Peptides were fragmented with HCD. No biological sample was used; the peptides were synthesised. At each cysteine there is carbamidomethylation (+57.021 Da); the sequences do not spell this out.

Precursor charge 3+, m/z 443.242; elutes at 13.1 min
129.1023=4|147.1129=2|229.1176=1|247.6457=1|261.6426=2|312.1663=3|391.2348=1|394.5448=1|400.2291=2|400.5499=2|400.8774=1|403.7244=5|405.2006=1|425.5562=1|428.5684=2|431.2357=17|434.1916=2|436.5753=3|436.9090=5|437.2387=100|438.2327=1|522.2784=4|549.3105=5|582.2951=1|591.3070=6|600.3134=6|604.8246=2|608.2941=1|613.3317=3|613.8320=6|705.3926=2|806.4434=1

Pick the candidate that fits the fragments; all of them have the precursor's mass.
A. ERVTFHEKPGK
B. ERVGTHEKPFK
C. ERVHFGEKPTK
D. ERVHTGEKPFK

D. Ion types: b and y; matched: 2 for A, 4 for B, 6 for C and 10 for D.

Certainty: 98%
Labelled peaks: {"437.2387": "p-H2O(3+)", "591.3070": "b10(2+)", "403.7244": "y7(2+)", "522.2784": "b4", "129.1023": "y1-H2O", "312.1663": "b5(2+)", "261.6426": "b4(2+)", "705.3926": "y6", "400.2291": "y10(3+)", "147.1129": "y1", "806.4434": "y7", "391.2348": "y3", "405.2006": "b7(2+)"}